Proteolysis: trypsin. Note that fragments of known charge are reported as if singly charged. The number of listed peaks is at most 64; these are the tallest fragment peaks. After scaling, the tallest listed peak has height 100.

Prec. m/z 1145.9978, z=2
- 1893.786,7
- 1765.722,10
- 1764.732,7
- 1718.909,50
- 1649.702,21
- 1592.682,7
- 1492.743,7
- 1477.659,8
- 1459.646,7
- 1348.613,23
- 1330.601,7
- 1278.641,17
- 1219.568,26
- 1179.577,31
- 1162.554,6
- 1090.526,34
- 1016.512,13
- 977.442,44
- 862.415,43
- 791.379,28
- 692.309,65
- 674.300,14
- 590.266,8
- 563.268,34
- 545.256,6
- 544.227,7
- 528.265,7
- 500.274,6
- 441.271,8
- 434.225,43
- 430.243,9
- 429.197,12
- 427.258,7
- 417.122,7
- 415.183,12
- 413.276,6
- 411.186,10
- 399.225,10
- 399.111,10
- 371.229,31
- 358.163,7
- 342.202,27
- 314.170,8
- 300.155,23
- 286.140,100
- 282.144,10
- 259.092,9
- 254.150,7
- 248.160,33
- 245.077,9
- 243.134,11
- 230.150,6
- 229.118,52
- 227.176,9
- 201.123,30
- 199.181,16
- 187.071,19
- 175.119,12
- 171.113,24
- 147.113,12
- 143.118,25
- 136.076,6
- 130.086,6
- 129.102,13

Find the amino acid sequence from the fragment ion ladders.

For the precursor at m/z 1145.9978 in charge state 2+, the neutral mass is 2289.981 Da.

y series, C-terminal residue first, counted from water plus a proton (19.018):
y1 147.113: +128.095 = K
y2 248.160: +101.047 = T
y(n) 434.225: +186.065 = a gap consistent with W, or A + D, or E + G
y(n) 563.268: +129.043 = E
y(n) 692.309: +129.041 = E
y(n) 791.379: +99.070 = V
y(n) 862.415: +71.036 = A
y(n) 977.442: +115.027 = D
y(n) 1090.526: +113.084 = L/I
y(n) 1219.568: +129.042 = E
y(n) 1348.613: +129.045 = E
y(n) 1477.659: +129.046 = E
y(n) 1592.682: +115.023 = D
y(n) 1649.702: +57.020 = G
Spacing between the final y ion and MH+: 641.29 = a gap (residues unknown)

b ladder from the N-terminus, baseline proton = 1.007:
b2 229.118: +228.111 = a gap consistent with D + L/I, or E + V, or M + P
b3 286.140: +57.022 = G
b4 399.225: +113.085 = L/I
b5 528.265: +129.040 = E

Given the precursor mass, the b ion at 528.265 and the y ion at 1649.702 break bonds that are 114.03 apart: N

Partial sequence: {228.111}GLENGDEEELDAVEE{186.065}TK. Leu and Ile weigh the same, so both are written L.

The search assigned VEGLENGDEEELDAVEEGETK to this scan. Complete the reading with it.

228.111: VE, 228.111 by calculation
186.065: GE, 186.064 by calculation
The peptide's calculated mass is 2289.997 Da.

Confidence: high, 90%
Peak assignments:
  129.102 y_1-H2O
  130.086 y_1-NH3
  143.118 internal GL-CO
  147.113 y_1
  171.113 internal GL
  187.071 internal EG
  201.123 a_2
  229.118 b_2
  230.150 y_2-H2O
  243.134 internal LE
  245.077 internal DE
  248.160 y_2
  259.092 internal EE
  282.144 internal EGL-H2O
  286.140 b_3
  300.155 internal EGL
  358.163 internal ELD
  371.229 a_4
  399.225 b_4
  415.183 internal DAVE
  429.197 internal EGLE
  434.225 y_4
  500.274 a_5
  528.265 b_5
  545.256 y_5-H2O
  563.268 y_5
  674.300 y_6-H2O
  692.309 y_6
  791.379 y_7
  862.415 y_8
  977.442 y_9
  1090.526 y_10
  1219.568 y_11
  1330.601 y_12-H2O
  1348.613 y_12
  1459.646 y_13-H2O
  1477.659 y_13
  1592.682 y_14
  1649.702 y_15